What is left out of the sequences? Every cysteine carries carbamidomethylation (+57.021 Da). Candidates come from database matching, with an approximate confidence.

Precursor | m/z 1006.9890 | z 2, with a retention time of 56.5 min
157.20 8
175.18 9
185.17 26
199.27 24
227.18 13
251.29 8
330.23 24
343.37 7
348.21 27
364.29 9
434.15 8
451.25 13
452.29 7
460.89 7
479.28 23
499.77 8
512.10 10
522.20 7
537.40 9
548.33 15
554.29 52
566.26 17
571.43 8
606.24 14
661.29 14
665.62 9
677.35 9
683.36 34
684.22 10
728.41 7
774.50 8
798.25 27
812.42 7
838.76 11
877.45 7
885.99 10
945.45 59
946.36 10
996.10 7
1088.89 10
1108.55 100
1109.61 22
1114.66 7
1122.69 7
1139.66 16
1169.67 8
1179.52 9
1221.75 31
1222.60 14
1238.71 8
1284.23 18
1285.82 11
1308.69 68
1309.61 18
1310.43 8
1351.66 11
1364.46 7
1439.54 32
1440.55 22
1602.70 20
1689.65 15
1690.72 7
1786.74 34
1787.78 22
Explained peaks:
157.20	y1-H2O
175.18	y1
199.27	a2
227.18	b2
343.37	y3
537.40	y5-NH3
554.29	y5
677.35	a6
683.36	y6
684.22	y6 M+1
774.50	b7-H2O
798.25	y7
877.45	a8
945.45	y8
946.36	y8 M+1
1108.55	y9
1109.61	y9 M+1
1221.75	y10
1222.60	y10 M+1
1308.69	y11
1309.61	y11 M+1
1439.54	y12
1440.55	y12 M+1
1602.70	y13
1689.65	y14
1690.72	y14 M+1
1786.74	y15
1787.78	y15 M+1
Proposed peptide: ILPSYMSIYFDEPNPAR
Conf.: 99%
Alternatives: none close
Mods: none; Molecular formula: C93H137N21O27S; Theoretical neutral mass: 2011.9713 Da; Share of listed intensity explained: 62%; Backbone bonds with an ion: 13 of 16; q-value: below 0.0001; From protein: Centrosomal protein of 112 kDa (CEP112, Q8N8E3); Residues: 94-110; Species: Homo sapiens; Neutral mass: 2011.963 Da

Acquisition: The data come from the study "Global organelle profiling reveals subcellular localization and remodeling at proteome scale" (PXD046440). Species listed for the study: Homo sapiens and Human coronavirus OC43. Recorded for this sample: strain: HEK293; material: cells. Digestion was done with trypsin. The instrument in this experiment was Orbitrap Fusion Lumos; ions were fragmented by HCD. Low-resolution MS/MS; allow 0.5 m/z on fragment masses.